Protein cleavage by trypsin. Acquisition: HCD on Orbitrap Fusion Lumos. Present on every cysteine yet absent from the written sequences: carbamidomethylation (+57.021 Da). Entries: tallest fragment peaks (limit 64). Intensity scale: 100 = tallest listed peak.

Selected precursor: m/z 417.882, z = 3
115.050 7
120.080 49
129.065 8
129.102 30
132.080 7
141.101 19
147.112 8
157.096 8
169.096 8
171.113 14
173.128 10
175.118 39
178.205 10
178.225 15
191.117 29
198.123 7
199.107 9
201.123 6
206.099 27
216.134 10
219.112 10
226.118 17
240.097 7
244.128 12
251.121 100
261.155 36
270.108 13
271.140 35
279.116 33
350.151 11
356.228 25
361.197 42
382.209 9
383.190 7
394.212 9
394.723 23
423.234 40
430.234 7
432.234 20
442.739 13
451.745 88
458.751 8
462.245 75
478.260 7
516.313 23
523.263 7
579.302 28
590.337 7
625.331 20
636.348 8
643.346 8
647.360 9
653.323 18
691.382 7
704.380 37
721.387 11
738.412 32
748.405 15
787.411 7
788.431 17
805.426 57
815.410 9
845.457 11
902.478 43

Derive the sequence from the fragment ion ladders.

Given a precursor m/z of 417.882 and a charge of 3+, the neutral mass equals 1250.624 Da.

Start at 19.018 (water plus a proton) and follow the y series from the C-terminus:
y1 175.118: +156.100 = R
y2 361.197: +186.079 = W
y3 462.245: +101.048 = T
y? 704.380: +242.135 = a mass that would fit E + L/I, or K + N
y? 805.426: +101.046 = T
y? 902.478: +97.052 = P
Step from the final y ion to the whole peptide (MH+): 349.15 = a mass that would fit W + Y

b ladder as read from the N-terminus, with a proton (1.007) as the base:
b2 279.116: +278.109 = a mass that would fit D + Y, or F + M
b3 350.151: +71.035 = A

That gives <gap 278.109>APT<gap 242.135>TWR; these steps do not settle the rest.

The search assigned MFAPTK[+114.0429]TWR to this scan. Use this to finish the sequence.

278.109: MF, 278.109 by calculation
242.135: K[+114.0429], 242.138 by calculation
The peptide's calculated mass is 1250.623 Da.

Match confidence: secure, 99%
Peak annotations:
251.121	a2+
451.745	y6++
462.245	y3+
805.426	y5+
120.080	immonium F
902.478	y6+
361.197	y2+
175.118	y1+
704.380	y4+
279.116	b2+
191.117	FA-CO internal
141.101	AP-CO internal
171.113	PT-CO internal
442.739	y6-H2O++
350.151	b3+
219.112	FA internal
199.107	PT internal
394.212	y5-H2O++
169.096	AP internal
478.260	y7-H2O++
787.411	y5-H2O+